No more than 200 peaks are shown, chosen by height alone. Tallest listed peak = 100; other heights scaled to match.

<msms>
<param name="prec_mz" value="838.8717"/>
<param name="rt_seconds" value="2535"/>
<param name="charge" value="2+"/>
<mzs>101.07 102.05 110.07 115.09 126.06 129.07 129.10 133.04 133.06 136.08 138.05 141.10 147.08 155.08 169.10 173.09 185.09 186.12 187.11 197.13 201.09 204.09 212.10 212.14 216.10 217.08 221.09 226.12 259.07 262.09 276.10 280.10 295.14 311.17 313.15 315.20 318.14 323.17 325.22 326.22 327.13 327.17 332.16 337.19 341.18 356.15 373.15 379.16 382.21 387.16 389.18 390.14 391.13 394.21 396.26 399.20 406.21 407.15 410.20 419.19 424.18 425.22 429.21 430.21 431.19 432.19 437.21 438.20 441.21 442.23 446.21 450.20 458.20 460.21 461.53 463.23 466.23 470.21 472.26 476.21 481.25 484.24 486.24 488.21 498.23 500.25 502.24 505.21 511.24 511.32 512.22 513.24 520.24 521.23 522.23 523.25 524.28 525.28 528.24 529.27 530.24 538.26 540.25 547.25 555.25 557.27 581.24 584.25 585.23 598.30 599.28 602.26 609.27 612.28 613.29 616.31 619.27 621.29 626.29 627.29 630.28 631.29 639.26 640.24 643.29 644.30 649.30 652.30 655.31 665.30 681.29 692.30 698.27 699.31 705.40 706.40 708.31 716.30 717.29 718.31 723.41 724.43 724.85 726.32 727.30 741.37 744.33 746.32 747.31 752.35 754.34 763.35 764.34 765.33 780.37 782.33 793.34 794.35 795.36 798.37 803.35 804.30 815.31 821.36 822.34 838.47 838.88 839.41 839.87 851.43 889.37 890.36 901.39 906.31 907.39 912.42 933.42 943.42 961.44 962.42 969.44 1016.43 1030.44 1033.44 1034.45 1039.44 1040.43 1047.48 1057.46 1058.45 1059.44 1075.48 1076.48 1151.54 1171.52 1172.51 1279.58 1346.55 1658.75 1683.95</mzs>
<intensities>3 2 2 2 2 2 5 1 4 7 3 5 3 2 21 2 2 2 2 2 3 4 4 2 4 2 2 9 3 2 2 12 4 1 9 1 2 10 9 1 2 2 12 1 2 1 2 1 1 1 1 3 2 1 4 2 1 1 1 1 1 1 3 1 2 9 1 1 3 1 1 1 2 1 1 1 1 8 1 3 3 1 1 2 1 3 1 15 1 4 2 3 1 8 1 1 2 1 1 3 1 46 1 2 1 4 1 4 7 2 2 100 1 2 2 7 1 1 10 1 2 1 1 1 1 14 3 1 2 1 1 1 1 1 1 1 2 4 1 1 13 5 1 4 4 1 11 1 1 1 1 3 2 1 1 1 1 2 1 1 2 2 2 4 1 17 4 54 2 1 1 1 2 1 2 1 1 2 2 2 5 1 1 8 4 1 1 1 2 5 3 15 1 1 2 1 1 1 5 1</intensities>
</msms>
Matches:
1. PAYPAGSPGYNPPQM[+15.9949]N, 0.99
Mods: oxidation on M15
Molecular formula: C74H105N19O24S
Theoretical neutral mass: 1675.7301 Da
Precursor error: -0.7 ppm
Source protein: Galectin-4 (Lgals4, Q8K419)
Position in protein: 166-181
Species: Mus musculus
Fragment ions:
133.06  y1
280.10  y2
505.21  y4
602.26  y5
716.30  y6
1033.44  y9
169.10  b2
332.16  b3
429.21  b4
557.27  b6
644.30  b7
798.37  b9
961.44  b10
1075.48  b11
216.10  y2-CH4SO
262.09  y2-H2O
390.14  y3-H2O
391.13  y3-NH3
441.21  y4-CH4SO
538.26  y5-CH4SO
585.23  y5-NH3
969.44  y9-CH4SO
626.29  b7-H2O
780.37  b9-H2O
943.42  b10-H2O
1057.46  b11-H2O
1058.45  b11-NH3
141.10  a2
616.31  a7
1047.48  a11
129.07  internal AG
155.08  internal PG
185.09  internal SP
212.10  internal NP
221.09  internal GY
226.12  internal PQ
276.10  internal QM[+15.9949]
313.15  internal PAGS
318.14  internal PGY
323.17  internal PPQ
373.15  internal PQM[+15.9949]
389.18  internal YPAG
410.20  internal PAGSP
432.19  internal PGYN
437.21  internal NPPQ
470.21  internal PPQM[+15.9949]
101.07  imm. Q
136.08  imm. Y
430.21  b4 13C
627.29  b7-H2O 13C
1076.48  b11 13C

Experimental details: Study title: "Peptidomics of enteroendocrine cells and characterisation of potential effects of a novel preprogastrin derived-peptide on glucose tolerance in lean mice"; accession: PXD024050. Source species: Mus musculus. Peptides analyzed as is, no protease digest. Instrument: Q Exactive.